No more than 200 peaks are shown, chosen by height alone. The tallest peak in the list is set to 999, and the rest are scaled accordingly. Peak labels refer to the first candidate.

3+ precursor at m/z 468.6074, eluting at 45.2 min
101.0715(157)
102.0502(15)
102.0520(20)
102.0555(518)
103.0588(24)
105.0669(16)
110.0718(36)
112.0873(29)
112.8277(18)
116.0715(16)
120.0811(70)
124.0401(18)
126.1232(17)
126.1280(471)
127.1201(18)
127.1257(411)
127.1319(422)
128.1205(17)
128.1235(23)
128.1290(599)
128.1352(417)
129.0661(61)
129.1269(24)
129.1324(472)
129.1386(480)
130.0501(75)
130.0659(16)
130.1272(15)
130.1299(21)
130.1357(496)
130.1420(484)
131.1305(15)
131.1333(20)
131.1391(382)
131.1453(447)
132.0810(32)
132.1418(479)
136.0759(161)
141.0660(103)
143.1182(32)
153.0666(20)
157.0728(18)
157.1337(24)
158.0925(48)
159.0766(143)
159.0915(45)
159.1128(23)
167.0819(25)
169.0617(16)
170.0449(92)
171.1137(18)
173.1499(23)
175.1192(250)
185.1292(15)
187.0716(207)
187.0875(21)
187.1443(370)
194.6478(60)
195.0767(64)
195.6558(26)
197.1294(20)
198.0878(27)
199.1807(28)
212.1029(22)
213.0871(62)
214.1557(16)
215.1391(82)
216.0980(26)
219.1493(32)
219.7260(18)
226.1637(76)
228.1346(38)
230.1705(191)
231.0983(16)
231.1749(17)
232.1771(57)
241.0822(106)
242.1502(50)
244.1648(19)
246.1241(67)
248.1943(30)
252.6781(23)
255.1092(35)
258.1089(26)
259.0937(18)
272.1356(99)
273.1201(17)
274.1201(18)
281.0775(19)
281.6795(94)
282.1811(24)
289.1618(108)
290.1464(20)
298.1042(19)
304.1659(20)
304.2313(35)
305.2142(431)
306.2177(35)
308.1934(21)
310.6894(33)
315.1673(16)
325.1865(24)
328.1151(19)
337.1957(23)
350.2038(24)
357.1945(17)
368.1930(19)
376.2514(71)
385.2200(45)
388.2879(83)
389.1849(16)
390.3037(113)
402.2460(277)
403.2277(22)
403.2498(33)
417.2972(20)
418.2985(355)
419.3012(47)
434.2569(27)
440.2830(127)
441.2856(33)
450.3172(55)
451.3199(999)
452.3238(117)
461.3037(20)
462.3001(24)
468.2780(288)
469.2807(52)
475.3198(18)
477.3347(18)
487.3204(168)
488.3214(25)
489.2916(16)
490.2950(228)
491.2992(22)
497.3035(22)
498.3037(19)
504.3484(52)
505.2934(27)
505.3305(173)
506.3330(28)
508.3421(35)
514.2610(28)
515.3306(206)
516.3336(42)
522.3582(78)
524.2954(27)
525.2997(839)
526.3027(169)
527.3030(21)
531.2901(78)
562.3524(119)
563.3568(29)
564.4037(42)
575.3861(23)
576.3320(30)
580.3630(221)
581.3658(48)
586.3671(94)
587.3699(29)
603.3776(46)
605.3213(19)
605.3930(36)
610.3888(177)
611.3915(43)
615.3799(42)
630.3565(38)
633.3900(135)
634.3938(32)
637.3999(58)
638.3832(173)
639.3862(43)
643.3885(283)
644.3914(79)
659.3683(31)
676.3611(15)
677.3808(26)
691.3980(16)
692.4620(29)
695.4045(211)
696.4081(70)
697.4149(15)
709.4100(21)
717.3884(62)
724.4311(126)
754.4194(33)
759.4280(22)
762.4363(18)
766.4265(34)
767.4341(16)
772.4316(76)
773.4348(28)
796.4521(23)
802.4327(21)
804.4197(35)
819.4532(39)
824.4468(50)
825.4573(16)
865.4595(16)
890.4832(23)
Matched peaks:
y1: 451.3199
y1 2+: 226.1637
y2: 580.3630
y3: 709.4100
y4: 766.4265
b2: 525.2997
b3: 638.3832
b4: 695.4045
b5: 824.4468
y2-H2O: 562.3524
y2-H2O 2+: 281.6795
y3-H2O: 691.3980
a1: 440.2830
a2: 497.3035
a3: 610.3888
a5: 796.4521
internal GLG: 228.1346
E immonium: 102.0555
Y immonium: 136.0759
cleaved tag: 305.2142
reporter: 126.1232
reporter: 126.1280
reporter: 127.1201
reporter: 127.1257
reporter: 127.1319
reporter: 128.1235
reporter: 128.1290
reporter: 128.1352
reporter: 129.1269
reporter: 129.1324
reporter: 129.1386
reporter: 130.1272
reporter: 130.1299
reporter: 130.1357
reporter: 130.1420
reporter: 131.1305
reporter: 131.1333
reporter: 131.1391
reporter: 131.1453
reporter: 132.1418
E immonium 13C: 103.0588
y2-H2O 2+ 13C: 282.1811
cleaved tag 13C: 306.2177
a1 13C: 441.2856
y1 13C: 452.3238
b2 13C: 526.3027
b2 13C2: 527.3030
y2-H2O 13C: 563.3568
y2 13C: 581.3658
a3 13C: 611.3915
b3 13C: 639.3862
b4 13C: 696.4081
b4 13C2: 697.4149
y4 13C: 767.4341
b5 13C: 825.4573
Leading candidate: (+304.21)-YGLGEEK(+304.21) (90%)
Mods: a TMTpro tag on the N-terminus and a TMTpro tag on K7 | Elemental formula: C51[13C]14H104N10[15N]4O19 | Calculated mass: 1402.7953 Da | Precursor mass error: +3.6 ppm | Matched intensity: 57% | Backbone bonds with an ion: 5 of 6 | Measured neutral mass: 1402.800 Da
Likely also present: (+304.21)-ANLSSVQIDR [z=3] - y1 175.1192, y2 290.1464, y3 403.2277, b2 490.2950, y4 531.2901, b3 603.3776, y5 630.3565, y6 717.3884, y7 804.4197

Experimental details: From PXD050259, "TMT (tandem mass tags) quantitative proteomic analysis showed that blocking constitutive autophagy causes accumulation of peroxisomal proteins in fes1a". Material from Arabidopsis thaliana was analysed. Sample conditions: material: seedlings; medium: MS solid medium. The protease here was trypsin. Data were collected with HCD fragmentation on Q Exactive HF.